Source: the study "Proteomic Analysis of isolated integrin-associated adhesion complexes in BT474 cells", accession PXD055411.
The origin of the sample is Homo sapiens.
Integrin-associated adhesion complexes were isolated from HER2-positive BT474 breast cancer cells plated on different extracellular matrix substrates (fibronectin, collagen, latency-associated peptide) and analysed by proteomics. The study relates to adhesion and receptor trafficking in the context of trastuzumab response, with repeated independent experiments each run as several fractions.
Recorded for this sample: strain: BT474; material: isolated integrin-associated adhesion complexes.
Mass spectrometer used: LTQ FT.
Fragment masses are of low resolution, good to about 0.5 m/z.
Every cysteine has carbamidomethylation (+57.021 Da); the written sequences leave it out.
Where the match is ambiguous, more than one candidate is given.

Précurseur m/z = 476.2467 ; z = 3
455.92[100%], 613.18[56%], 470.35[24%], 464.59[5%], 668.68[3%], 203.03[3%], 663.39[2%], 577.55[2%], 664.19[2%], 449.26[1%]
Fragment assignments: none
Candidate: no peptide assigned